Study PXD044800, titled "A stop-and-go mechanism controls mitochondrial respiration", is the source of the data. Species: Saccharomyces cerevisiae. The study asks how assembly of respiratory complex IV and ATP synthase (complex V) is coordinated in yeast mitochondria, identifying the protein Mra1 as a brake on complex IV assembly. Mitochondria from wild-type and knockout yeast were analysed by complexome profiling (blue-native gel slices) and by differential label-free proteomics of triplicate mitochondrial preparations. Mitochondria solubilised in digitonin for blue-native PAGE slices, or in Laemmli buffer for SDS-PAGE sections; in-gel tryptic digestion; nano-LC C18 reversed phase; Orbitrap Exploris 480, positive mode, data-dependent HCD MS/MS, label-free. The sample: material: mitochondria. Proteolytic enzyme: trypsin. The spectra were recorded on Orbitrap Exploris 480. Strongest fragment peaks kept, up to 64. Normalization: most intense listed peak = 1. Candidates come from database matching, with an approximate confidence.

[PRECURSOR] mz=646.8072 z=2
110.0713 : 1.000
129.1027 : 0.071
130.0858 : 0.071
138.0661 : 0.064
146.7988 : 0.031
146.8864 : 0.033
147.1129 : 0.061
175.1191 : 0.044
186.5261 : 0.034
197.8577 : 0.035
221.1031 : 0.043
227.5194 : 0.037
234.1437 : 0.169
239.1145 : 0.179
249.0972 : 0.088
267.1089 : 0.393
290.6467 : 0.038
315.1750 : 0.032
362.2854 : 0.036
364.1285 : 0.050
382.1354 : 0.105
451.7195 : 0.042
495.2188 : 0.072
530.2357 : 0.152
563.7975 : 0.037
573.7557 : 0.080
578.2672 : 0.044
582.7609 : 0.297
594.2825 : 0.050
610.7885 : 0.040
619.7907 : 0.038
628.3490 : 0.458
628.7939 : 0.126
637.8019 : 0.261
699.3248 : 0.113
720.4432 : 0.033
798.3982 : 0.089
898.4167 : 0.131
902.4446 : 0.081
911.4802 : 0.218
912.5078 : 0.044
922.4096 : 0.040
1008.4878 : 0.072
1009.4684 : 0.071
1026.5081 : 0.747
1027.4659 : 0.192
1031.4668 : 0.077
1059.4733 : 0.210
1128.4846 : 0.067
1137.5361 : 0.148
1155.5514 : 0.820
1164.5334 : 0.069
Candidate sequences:
1. HEDLVNSIESK + a sodium ion in place of a proton (+21.982 Da) (site open): probable
Source protein: Cytochrome b-c1 complex subunit 1, mitochondrial (COR1, P07256) | Taxon: Saccharomyces cerevisiae | Precursor neutral mass: 1291.600 Da
Labelled peaks:
110.0713 : 1.000 <imm H>
129.1027 : 0.071 <y1-H2O>
130.0858 : 0.071 <y1-NH3>
138.0661 : 0.064 <?>
146.7988 : 0.031 <?>
146.8864 : 0.033 <?>
147.1129 : 0.061 <y1>
175.1191 : 0.044 <?>
186.5261 : 0.034 <?>
197.8577 : 0.035 <?>
221.1031 : 0.043 <?>
227.5194 : 0.037 <?>
234.1437 : 0.169 <y2>
239.1145 : 0.179 <a2>
249.0972 : 0.088 <b2-H2O>
267.1089 : 0.393 <b2>
290.6467 : 0.038 <?>
315.1750 : 0.032 <?>
362.2854 : 0.036 <?>
364.1285 : 0.050 <b3-H2O>
382.1354 : 0.105 <b3>
451.7195 : 0.042 <?>
495.2188 : 0.072 <b4>
530.2357 : 0.152 <b9++>
563.7975 : 0.037 <?>
573.7557 : 0.080 <b10++>
578.2672 : 0.044 <?>
582.7609 : 0.297 <?>
594.2825 : 0.050 <b5>
610.7885 : 0.040 <?>
619.7907 : 0.038 <?>
628.3490 : 0.458 <?>
628.7939 : 0.126 <?>
637.8019 : 0.261 <precursor-H2O++>
699.3248 : 0.113 <y6>
720.4432 : 0.033 <?>
798.3982 : 0.089 <y7>
898.4167 : 0.131 <?>
902.4446 : 0.081 <?>
911.4802 : 0.218 <y8>
912.5078 : 0.044 <?>
922.4096 : 0.040 <?>
1008.4878 : 0.072 <y9-H2O>
1009.4684 : 0.071 <?>
1026.5081 : 0.747 <y9>
1027.4659 : 0.192 <?>
1031.4668 : 0.077 <?>
1059.4733 : 0.210 <b9>
1128.4846 : 0.067 <b10-H2O>
1137.5361 : 0.148 <y10-H2O>
1155.5514 : 0.820 <y10>
1164.5334 : 0.069 <?>